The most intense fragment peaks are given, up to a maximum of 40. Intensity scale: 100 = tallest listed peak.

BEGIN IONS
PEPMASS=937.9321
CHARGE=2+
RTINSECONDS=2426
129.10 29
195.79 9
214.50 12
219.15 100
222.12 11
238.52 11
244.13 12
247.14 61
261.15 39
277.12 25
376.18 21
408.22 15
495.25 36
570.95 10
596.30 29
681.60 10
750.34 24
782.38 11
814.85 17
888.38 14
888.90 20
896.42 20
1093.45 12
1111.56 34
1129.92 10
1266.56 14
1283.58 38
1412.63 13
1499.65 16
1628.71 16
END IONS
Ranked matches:
* VFESEGDSKNWTSFNK 99%
Molecular formula: C83H119N21O29; Mass error: +0.7 ppm; Share of listed intensity explained: 85%; Stretches of unproven order: G6-D7, S8-K9, N15-K16
Peak annotations: 129.10 (y1-H2O) | 219.15 (a2) | 244.13 (y2-NH3) | 247.14 (b2) | 261.15 (y2) | 277.12 (int(FE)) | 376.18 (b3) | 408.22 (y3) | 495.25 (y4) | 596.30 (y5) | 750.34 (y13++) | 782.38 (y6) | 814.85 (y14++) | 888.38 (y15++) | 896.42 (y7) | 1111.56 (y9) | 1266.56 (y11-NH3) | 1283.58 (y11) | 1412.63 (y12) | 1499.65 (y13) | 1628.71 (y14)

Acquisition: The sample analysed here came from Aspergillus brasiliensis CBS 101740. The sample: strain: CBS 101740; material: conidia; treatment: untreated control; dose: 0 J/cm2. The proteins had been digested by trypsin. The instrument in this experiment was Q Exactive HF.